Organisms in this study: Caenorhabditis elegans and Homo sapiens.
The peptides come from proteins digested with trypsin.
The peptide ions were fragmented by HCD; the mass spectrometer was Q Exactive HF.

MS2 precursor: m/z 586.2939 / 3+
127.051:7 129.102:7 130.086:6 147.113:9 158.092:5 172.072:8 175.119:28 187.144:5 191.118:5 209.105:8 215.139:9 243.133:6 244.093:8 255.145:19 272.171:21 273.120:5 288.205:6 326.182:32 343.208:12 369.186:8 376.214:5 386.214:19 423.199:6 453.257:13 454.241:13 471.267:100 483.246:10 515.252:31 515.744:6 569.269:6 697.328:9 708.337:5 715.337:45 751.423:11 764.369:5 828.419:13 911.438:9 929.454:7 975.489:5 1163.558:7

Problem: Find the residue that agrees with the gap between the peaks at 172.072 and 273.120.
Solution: The difference is 101.048, which corresponds to threonine (T), residue mass 101.048.

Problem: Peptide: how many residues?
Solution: It contains 16 residues.

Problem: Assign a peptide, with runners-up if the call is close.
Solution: GNTIAHSTFLEAENPR
Confidence: 0.99
Other contenders: none

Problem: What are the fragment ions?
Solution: y1 at 175.119, y2 at 272.171, y3 at 386.214, y4 at 515.252, y6 at 715.337, y7 at 828.419, y8 at 975.489, y10 at 1163.558, b2 at 172.072, b3 at 273.120, b9 at 929.454, y1-NH3 at 158.092, y2-NH3 at 255.145, y3-NH3 at 369.186, y5-NH3 at 569.269, y6-H2O at 697.328, b8-H2O at 764.369, b9-H2O at 911.438, internal TI-CO at 187.144, internal AH at 209.105, internal TI at 215.139, internal LE at 243.133, internal EN at 244.093

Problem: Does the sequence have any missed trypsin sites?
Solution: Missed cleavages: none.

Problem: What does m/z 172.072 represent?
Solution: The peak at m/z 172.072 is b2: the first 2 residues (GN), charge 1+.